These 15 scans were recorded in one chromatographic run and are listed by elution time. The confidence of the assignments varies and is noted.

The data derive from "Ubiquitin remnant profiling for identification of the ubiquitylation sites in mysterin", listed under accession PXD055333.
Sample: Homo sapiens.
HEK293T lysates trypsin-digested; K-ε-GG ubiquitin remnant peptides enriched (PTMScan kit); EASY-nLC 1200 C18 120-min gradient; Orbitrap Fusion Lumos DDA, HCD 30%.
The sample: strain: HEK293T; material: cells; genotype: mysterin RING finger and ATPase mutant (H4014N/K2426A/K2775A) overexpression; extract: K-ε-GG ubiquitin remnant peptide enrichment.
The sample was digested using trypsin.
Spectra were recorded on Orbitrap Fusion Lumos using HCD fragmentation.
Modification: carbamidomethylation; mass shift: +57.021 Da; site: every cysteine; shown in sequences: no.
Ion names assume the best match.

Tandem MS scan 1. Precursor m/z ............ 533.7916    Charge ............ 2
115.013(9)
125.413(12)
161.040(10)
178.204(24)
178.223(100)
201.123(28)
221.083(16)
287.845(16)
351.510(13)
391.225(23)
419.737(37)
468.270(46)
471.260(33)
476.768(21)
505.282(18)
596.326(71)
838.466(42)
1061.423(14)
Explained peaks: 201.12 (a2); 419.74 (y6^2); 468.27 (y4); 471.26 (b3); 596.33 (y5); 838.47 (y6)
Proposed peptides:
#1 DLK(gg)QGHVR (very likely)
Modifications: a diglycine remnant of ubiquitin on K3 | Elemental formula: C44H75N17O14 | Source protein: Angiomotin (AMOT, Q4VCS5)

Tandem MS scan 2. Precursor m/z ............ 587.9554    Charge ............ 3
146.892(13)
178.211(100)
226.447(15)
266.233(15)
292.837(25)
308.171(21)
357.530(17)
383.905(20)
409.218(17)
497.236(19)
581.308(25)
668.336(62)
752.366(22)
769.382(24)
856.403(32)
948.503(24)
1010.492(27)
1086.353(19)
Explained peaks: 308.17 (b3); 409.22 (y3); 497.24 (b9^2); 581.31 (y5); 668.34 (y6); 752.37 (b6); 769.38 (y7); 1010.49 (y10)
Proposed peptides:
#1 VAHSDK(gg)PGSTSTASFR (very likely)
Modifications: a diglycine remnant of ubiquitin on K6 | Elemental formula: C73H116N24O27 | Source protein: Vesicle-associated membrane protein-associated protein A (VAPA, Q9P0L0)

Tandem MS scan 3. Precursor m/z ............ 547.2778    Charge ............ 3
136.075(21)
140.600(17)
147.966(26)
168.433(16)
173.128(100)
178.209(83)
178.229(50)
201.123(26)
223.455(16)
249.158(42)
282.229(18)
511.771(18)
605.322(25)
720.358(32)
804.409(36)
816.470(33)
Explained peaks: 136.08 (imm(Y)); 173.13 (a2); 201.12 (b2); 720.36 (y11^2); 804.41 (y7)
Proposed peptides:
#1 TVTEYK(gg)IDEDGKK (toss-up)
#2 TVTEYKIDEDGK(gg)K (long shot)
The site of the modification is ambiguous.

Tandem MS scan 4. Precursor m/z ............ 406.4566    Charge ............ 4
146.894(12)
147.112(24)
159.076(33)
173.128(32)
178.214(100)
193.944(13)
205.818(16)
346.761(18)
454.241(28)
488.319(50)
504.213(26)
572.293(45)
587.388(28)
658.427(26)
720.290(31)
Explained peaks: 147.11 (y1); 488.32 (y3); 504.21 (b4); 587.39 (y4); 658.43 (y5); 720.29 (b6)
Proposed peptides:
#1 KMDETDASSAVK(gg)VK (very likely)
Modifications: a diglycine remnant of ubiquitin on K12 | Elemental formula: C66H115N19O26S | Source protein: TAR DNA-binding protein 43 (TARDBP, Q13148)

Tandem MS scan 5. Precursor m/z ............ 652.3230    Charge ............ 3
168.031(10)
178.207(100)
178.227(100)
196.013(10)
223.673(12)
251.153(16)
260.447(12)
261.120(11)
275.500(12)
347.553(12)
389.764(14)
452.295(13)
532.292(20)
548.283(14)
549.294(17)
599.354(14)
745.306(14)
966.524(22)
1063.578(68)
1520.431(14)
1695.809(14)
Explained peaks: 532.29 (y8^2); 745.31 (b8); 966.52 (y7); 1063.58 (y8)
Proposed peptides:
#1 VGSGDTNNFPYLEK(gg)TAK (toss-up)
#2 VGSGDTNNFPYLEKTAK(gg) (long shot)
The site of the modification is ambiguous.

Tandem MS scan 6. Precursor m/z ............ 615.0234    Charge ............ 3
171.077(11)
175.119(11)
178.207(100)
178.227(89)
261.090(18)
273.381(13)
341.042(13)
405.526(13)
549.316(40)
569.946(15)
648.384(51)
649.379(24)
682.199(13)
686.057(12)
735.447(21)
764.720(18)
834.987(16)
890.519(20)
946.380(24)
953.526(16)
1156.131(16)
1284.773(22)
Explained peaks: 175.12 (y1); 549.32 (y5); 648.38 (y6); 735.45 (y13^2); 834.99 (b16^2); 890.52 (y7); 953.53 (b10); 1284.77 (y11)
Proposed peptides:
#1 SSAQGKPLALK(gg)VFVAGR (very likely)
Modifications: a diglycine remnant of ubiquitin on K11 | Elemental formula: C82H139N25O23 | Source protein: Ran GTPase-activating protein 1 (RANGAP1, P46060)

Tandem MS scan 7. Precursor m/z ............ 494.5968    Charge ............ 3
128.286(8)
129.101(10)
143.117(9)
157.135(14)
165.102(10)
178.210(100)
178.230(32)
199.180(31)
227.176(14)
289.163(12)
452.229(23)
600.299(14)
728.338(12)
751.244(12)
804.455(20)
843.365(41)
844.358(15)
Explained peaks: 199.18 (a2); 227.18 (b2); 289.16 (y2); 452.23 (y3); 600.30 (internal LK(gg)DE); 728.34 (y5); 843.37 (y6)
Proposed peptides:
#1 IIGLK(gg)DEFYNR (near certain)
Modifications: a diglycine remnant of ubiquitin on K5 | Elemental formula: C67H104N18O20

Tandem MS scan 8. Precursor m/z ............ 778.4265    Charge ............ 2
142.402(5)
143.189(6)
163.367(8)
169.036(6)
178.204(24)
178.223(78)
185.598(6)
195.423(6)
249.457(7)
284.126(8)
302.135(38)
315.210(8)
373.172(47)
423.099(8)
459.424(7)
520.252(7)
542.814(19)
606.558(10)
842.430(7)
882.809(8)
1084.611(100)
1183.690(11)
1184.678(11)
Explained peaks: 284.13 (b3-H2O); 302.14 (b3); 373.17 (b4); 542.81 (y8^2); 1084.61 (y8); 1183.69 (y9)
Proposed peptides:
#1 (ac)-STAAVPELK(gg)QISR (very likely)
Modifications: acetylation on the N-terminus and a diglycine remnant of ubiquitin on K9 | Elemental formula: C66H114N20O23 | Source protein: Tudor-interacting repair regulator protein (NUDT16L1, Q9BRJ7)

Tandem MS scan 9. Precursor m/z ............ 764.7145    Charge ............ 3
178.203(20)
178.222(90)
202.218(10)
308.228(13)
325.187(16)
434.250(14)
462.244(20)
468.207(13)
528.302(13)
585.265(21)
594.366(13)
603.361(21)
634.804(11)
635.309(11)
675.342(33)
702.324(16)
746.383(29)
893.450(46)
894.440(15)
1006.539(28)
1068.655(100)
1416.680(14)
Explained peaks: 585.27 (b10-H2O^2); 634.80 (b11-H2O^2); 635.31 (b11-H2O^2 iso1); 675.34 (y6); 702.32 (b5); 746.38 (y7); 893.45 (y8); 1006.54 (y9)
Proposed peptides:
#1 K(gg)MQEAPESATVIFAGDTNLR (very likely)
Modifications: a diglycine remnant of ubiquitin on K1 | Elemental formula: C97H158N28O34S | Source protein: Tyrosyl-DNA phosphodiesterase 2 (TDP2, O95551)

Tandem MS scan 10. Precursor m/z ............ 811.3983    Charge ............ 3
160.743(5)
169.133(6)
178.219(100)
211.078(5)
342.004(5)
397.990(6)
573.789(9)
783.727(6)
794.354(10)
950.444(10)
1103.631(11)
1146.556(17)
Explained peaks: 573.79 (y10^2); 794.35 (y6); 950.44 (y8); 1146.56 (y10)
Proposed peptides:
#1 ELK(gg)ESLQDTQPVGVLVDCCK (toss-up)

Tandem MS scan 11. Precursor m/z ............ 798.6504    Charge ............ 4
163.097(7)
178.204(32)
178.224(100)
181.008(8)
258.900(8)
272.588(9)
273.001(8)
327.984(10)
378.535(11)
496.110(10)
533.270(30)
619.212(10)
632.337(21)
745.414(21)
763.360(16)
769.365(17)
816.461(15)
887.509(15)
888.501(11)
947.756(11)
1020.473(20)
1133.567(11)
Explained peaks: 533.27 (y5); 632.34 (y6); 745.41 (y7); 816.46 (y8); 887.51 (y9)
Proposed peptides:
#1 VTK(gg)TVRPFSMVCCPVNENAAALVVSDGR (toss-up)

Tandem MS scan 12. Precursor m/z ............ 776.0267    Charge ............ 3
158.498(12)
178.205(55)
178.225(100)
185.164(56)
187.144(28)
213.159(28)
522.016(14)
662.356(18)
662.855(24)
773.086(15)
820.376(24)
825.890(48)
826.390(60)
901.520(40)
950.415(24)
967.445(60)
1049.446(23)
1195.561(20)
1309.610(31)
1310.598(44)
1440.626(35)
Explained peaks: 185.16 (a2); 213.16 (b2); 820.38 (y5); 825.89 (y12^2); 826.39 (y12^2 iso1); 950.42 (y6-NH3); 967.45 (y6); 1195.56 (y8); 1309.61 (y9); 1440.63 (y10)
Proposed peptides:
#1 VLSECSPLMNDIFNK(gg)ECR (very likely)
Modifications: a diglycine remnant of ubiquitin on K15 | Elemental formula: C96H156N28O33S3 | Source protein: Coatomer subunit beta (COPB1, P53618)

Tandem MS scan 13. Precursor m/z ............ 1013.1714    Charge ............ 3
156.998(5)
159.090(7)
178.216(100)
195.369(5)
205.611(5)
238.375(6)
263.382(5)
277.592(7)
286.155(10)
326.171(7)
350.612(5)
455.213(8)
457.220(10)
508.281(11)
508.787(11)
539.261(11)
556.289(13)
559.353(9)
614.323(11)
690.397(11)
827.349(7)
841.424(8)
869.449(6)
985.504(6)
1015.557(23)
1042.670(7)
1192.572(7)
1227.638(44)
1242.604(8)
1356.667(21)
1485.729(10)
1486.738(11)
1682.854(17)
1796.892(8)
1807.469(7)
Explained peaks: 159.09 (imm(W)); 286.16 (b2); 326.17 (internal PVE); 455.21 (internal PVEE); 457.22 (b4); 508.28 (y8^2); 508.79 (y8^2 iso1); 539.26 (b5-NH3); 556.29 (b5); 559.35 (y4); 614.32 (y10^2); 690.40 (y5); 841.42 (y14^2); 1015.56 (y8); 1227.64 (y10); 1356.67 (b12); 1485.73 (y12); 1486.74 (y12 iso1); 1796.89 (y15)
Proposed peptides:
#1 VWGNVVTVEWADPVEEPDPEVMAK(gg)VK (very likely)
Modifications: a diglycine remnant of ubiquitin on K24 | Elemental formula: C137H209N33O43S | Source protein: Heterogeneous nuclear ribonucleoprotein R (HNRNPR, O43390)

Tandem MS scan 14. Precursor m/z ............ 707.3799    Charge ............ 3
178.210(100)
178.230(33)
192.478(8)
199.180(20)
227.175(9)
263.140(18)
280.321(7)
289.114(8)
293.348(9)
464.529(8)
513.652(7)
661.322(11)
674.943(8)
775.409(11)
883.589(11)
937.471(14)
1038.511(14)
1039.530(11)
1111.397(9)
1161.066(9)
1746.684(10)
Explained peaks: 199.18 (a2); 227.18 (b2); 661.32 (y4); 937.47 (y6); 1038.51 (y7)
Proposed peptides:
#1 LILCPLMAAVTYIDEK(gg)R (very likely)
Modifications: a diglycine remnant of ubiquitin on K16 | Elemental formula: C94H158N24O27S2 | Source protein: Serine/threonine-protein kinase PLK1 (PLK1, P53350)

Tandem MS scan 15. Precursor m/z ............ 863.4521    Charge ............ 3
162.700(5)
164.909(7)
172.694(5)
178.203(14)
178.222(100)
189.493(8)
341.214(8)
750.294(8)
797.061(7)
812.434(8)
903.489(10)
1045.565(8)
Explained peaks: 341.21 (b4); 903.49 (y8); 1045.57 (y10)
Proposed peptides:
#1 GLGILSLK(gg)QQEMMAALTDAIQDK (toss-up)